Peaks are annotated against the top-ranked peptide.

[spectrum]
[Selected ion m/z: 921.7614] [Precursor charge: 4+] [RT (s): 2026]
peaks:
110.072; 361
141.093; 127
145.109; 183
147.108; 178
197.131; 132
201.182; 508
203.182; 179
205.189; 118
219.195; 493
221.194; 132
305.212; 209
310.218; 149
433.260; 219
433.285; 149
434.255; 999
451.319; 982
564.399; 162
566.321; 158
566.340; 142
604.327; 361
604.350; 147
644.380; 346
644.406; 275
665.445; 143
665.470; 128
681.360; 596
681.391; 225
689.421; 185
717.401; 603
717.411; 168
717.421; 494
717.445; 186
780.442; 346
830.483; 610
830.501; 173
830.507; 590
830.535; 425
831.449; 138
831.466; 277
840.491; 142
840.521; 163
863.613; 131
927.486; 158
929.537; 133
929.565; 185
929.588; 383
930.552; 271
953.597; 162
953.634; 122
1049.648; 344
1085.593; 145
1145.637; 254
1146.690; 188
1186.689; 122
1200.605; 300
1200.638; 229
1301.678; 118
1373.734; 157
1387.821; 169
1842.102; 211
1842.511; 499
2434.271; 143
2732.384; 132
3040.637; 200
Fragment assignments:
y1+ 451.319
y2+ 564.399
y3+ 665.445
y7+ 1049.648
y8+ 1186.689
y12++ 831.466
y19+ 2434.271
y25+ 3040.637
b1+ 434.255
b3+ 644.380
b5+ 840.521
b6+ 953.597
b10+ 1387.821
precursor++ 1842.511
imm. H 110.072
whole tag 305.212
Assignment: [+304.2054]-EPIPVLPTVHYNMGGIPTNYHGEVVTIK[+304.2054]
Confidence: probable
Molecular formula: C155[13C]14H267N41[15N]2O46S; Theoretical neutral mass: 3683.0006 Da; Precursor mass error: +4.3 ppm; Explained intensity: 31%; Backbone bonds with an ion: 12 of 27

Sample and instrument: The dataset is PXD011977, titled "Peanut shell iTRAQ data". The specimen is from Arachis hypogaea. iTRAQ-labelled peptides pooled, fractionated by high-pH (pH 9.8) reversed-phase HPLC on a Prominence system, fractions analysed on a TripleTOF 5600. Enzymatic digestion was performed using trypsin. The peptides were measured on TripleTOF 5600.